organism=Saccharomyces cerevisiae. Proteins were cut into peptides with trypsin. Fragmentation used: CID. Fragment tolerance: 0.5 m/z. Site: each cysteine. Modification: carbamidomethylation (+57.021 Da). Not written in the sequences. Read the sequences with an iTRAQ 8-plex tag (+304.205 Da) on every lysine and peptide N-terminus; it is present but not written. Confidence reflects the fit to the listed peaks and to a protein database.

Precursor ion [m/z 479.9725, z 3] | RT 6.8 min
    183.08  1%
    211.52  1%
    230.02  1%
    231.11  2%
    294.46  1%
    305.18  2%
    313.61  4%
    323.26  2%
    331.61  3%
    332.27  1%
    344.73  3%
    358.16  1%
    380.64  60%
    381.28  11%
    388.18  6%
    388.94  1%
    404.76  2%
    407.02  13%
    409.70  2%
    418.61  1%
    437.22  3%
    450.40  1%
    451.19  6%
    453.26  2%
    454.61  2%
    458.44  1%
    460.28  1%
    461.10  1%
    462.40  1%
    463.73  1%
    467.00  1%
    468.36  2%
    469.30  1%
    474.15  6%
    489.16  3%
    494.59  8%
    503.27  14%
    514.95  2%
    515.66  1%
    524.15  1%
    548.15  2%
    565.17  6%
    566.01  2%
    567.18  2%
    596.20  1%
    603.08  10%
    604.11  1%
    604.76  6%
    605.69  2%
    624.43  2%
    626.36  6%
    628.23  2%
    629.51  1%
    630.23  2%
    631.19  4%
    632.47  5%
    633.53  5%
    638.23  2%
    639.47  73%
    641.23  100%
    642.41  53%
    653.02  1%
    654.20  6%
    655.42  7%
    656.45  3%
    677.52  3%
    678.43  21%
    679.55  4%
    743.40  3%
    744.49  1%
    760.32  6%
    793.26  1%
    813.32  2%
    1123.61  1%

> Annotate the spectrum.
mz,ion
451.19,y1 +K
565.17,y2 +N
678.43,y3 +L
489.16,y6^2 +AID
323.26,b3^2 +RAI
760.32,b4 +D
380.64,b4^2
437.22,b5^2 +L
494.59,b6^2 +N
548.15,y2-17
388.18,y4-18^2
743.40,b4-17
474.15,precursor-18^3
566.01,y2 M+1
679.55,y3 M+1
744.49,b4-17 M+1

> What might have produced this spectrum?
RAIDLNK
Confidence in the match: 95%

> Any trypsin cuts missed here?
Missed after R1; count 1.

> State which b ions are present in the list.
b3, b4, b5 and b6.

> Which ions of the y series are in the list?
y1, y2, y3 and y6.